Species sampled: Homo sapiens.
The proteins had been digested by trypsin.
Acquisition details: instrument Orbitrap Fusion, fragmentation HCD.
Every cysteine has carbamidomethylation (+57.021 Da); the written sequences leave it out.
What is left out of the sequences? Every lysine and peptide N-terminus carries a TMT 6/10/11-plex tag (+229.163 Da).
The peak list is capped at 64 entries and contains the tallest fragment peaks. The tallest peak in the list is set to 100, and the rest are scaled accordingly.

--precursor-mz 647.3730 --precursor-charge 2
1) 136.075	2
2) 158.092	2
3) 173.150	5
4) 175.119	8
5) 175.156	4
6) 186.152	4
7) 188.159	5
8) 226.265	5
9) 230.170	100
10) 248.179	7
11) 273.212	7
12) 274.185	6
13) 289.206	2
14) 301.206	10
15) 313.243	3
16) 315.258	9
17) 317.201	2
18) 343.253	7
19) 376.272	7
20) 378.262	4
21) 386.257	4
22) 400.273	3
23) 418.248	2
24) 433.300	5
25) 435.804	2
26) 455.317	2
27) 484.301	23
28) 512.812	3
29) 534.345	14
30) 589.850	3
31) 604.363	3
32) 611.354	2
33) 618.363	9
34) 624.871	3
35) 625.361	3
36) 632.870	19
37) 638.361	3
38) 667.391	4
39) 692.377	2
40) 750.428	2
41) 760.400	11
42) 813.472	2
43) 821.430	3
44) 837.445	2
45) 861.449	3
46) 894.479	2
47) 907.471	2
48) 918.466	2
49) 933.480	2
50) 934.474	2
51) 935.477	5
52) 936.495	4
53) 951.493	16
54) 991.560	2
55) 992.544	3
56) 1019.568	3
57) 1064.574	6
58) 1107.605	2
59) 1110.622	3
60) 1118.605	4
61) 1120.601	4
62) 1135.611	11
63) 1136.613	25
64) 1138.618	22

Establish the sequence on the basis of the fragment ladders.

Precursor at m/z 647.3730 and 2+, hence neutral mass 1292.731 Da.

y ions in order from the C-terminus, measured from water plus a proton (19.018):
y1 376.272: +357.254 = K(+229.16)
y2 433.300: +57.028 = G
y3 534.345: +101.045 = T
y5 750.428: +216.083 = maybe D + T, or E + S; order not shown
y6 837.445: +87.017 = S
y7 894.479: +57.034 = G
y8 951.493: +57.014 = G
Step from the last y ion to MH+: 342.25 = L/I with the terminal +229.16

We read the b series from the N-terminus, starting from a proton (1.007):
b1 343.253: +342.246 = L/I with the terminal +229.16
b2 400.273: +57.020 = G
b 760.400: +360.127 = a stretch of undetermined residues
b 861.449: +101.049 = T
b 918.466: +57.017 = G
Final b -> MH+ less water: 357.26 = K(+229.16)

These steps get as far as LGGS<216.083>TGK, leaving the gaps open. Each L may be isoleucine.

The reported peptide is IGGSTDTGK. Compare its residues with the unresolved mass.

- TD: calculated 216.075, observed 216.083
Whole peptide: calculated 1292.734 Da, measured 1292.731.

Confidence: 0.99
Labelled peaks: 376.272 (y1) | 433.300 (y2) | 534.345 (y3) | 750.428 (y5) | 837.445 (y6) | 894.479 (y7) | 951.493 (y8) | 343.253 (b1) | 400.273 (b2) | 760.400 (b6) | 861.449 (b7) | 918.466 (b8) | 933.480 (y8-18) | 934.474 (y8-17) | 315.258 (a1) | 638.361 (precursor-18(2+)) | 230.170 (whole tag)